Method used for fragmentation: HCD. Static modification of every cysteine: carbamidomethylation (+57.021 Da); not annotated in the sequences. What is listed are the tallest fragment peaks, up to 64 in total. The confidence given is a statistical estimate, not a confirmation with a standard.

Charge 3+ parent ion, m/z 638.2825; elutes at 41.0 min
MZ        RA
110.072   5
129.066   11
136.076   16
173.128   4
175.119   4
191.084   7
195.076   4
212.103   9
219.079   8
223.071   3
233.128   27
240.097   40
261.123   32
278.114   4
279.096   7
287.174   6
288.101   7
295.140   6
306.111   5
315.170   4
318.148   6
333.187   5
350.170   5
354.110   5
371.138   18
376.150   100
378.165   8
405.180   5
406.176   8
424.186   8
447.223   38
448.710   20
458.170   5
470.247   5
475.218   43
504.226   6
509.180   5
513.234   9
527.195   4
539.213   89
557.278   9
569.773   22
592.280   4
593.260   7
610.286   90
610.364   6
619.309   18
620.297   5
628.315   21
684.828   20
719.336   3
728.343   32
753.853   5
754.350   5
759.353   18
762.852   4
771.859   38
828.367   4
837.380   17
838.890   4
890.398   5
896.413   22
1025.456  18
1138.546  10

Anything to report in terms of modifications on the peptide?
The answer is yes: cyclisation to pyroglutamate on the N-terminus.

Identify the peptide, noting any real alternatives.
[Gln->pyro-Glu]-QQMSSMVIEHMASHGTR
Assignment confidence: 0.90

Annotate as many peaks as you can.
imm H 110.072; y1 175.119; internal-MS-28 191.084; a2 212.103; internal-MS 219.079; b2-17 223.071; b2 240.097; internal-MSS-18 288.101; internal-MSS 306.111; internal-SMV 318.148; y3 333.187; b3-17 354.110; b3 371.138; internal-SSMV 405.180; y8(2+) 448.710; b4 458.170; y4 470.247; y9-18(2+) 504.226; y9(2+) 513.234; b5-18 527.195; y5 557.278; y10(2+) 569.773; y11(2+) 619.309; y6 628.315; y12(2+) 684.828; y13-18(2+) 719.336; y13(2+) 728.343; y7 759.353; y14-18(2+) 762.852; y14(2+) 771.859; y15-18(2+) 828.367; y15(2+) 837.380; y8 896.413; y9 1025.456; y10 1138.546

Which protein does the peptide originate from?
Thioredoxin reductase 2, mitochondrial (TXNRD2, Q9NNW7), residues 258 to 274.

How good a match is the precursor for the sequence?
The m/z should be 638.2869 in theory, so the error is -6.9 ppm.

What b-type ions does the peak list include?
b2, b3 and b4.